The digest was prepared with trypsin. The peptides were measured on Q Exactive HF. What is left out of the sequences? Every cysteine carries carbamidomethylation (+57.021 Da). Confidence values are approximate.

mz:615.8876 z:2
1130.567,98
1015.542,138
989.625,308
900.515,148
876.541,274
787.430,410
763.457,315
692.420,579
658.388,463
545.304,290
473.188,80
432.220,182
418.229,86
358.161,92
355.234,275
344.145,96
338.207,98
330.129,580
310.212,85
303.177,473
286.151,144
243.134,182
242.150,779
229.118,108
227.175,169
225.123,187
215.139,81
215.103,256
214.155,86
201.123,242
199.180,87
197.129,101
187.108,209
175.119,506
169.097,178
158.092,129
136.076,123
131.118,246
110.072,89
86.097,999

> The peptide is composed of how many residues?
11 residues in total.

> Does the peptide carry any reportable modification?
No modifications to list.

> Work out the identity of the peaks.
| m/z | ion |
|---|---|
| 175.12 | y1 |
| 692.42 | y6 |
| 763.46 | y7 |
| 876.54 | y8 |
| 989.63 | y9 |
| 242.15 | b2 |
| 355.23 | b3 |
| 158.09 | y1-NH3 |
| 225.12 | b2-NH3 |
| 338.21 | b3-NH3 |
| 214.16 | a2 |
| 169.10 | internal AP |
| 197.13 | internal PV |
| 199.18 | internal LL-CO |
| 227.18 | internal LL |
| 310.21 | internal PVI |
| 86.10 | L/I immonium |
| 110.07 | H immonium |

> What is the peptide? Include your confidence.
IQLLAPVIAHR
Reliability: high
Alternative assignments: none
Probably mixed in: VDDLELLEQR (2+), giving b2 215.10, y2 303.18, b3 330.13, y3 432.22, y4 545.30, y5 658.39, y6 787.43, y7 900.52, y8 1015.54, y9 1130.57